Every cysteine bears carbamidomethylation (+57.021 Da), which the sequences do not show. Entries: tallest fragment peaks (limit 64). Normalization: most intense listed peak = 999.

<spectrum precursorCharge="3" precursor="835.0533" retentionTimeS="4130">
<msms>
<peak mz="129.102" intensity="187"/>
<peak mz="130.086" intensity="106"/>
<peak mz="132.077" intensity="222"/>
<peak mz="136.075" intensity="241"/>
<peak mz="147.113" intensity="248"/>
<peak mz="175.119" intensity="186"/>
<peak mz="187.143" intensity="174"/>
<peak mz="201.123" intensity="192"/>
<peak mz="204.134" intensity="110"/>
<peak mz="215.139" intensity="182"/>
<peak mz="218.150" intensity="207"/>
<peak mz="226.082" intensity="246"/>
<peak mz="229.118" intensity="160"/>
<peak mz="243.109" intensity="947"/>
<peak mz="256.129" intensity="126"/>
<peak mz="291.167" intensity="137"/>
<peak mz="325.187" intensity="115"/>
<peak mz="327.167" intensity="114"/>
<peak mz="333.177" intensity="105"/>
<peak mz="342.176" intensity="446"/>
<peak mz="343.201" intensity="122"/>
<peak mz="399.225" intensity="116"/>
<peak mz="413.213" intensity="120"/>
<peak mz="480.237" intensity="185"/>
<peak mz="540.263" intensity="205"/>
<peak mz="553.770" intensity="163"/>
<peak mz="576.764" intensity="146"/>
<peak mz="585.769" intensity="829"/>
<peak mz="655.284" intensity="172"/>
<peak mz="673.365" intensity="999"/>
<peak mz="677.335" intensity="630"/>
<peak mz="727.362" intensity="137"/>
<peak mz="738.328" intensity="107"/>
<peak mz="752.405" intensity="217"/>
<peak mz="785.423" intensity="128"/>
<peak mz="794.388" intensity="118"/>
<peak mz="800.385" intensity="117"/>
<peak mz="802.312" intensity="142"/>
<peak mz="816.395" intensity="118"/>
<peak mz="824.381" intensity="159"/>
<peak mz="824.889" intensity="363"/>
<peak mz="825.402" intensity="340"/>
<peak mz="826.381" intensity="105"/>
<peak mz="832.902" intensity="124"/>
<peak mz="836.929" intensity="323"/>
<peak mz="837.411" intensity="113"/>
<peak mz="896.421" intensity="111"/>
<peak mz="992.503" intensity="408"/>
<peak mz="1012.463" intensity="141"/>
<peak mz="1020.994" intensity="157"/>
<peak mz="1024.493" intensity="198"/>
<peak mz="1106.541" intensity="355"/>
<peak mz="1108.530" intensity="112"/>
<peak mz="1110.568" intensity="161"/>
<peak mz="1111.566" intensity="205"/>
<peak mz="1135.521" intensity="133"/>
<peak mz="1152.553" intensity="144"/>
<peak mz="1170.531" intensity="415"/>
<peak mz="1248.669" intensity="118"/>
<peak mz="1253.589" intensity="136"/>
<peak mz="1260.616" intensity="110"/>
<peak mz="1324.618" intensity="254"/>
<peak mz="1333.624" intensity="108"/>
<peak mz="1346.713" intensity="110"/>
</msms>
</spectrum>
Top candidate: IPYQSPVSSSESAPGTIM(ox)N(deam)GHGGGR (85%); something unlisted (15%)
Modified residues: oxidation on M18 and deamidation on N19
Molecular formula: C104H163N31O39S
Precursor error: -2.6 ppm
Intensity explained: 19%
Residues the ladder does not order: I1-V7, S8-A13, P14-M18, G20-G24
Peak assignments: 136.075 = imm. Y; 175.119 = y1; 540.263 = y6; 553.770 = y12-CH4SO++; 576.764 = y12-H2O++; 585.769 = y12++; 655.284 = y7; 738.328 = y8-CH4SO; 785.423 = b7; 1170.531 = y12; 1333.624 = b13

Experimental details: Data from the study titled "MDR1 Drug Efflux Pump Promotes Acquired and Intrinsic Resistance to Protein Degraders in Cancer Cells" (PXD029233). The biological material was derived from Homo sapiens. The study asks how cancer cells acquire resistance to PROTAC protein degraders. Total proteomes of degrader-resistant cancer cell lines, such as MZ1-resistant SUM159 cells, were compared with parental cells to identify resistance mechanisms, which pointed to the drug efflux pump MDR1. Experimental condition: strain: SUM159; material: cancer cells; resistance: MZ1-resistant; extract: total proteome. Digestion enzyme: trypsin. How were the ions fragmented? By HCD.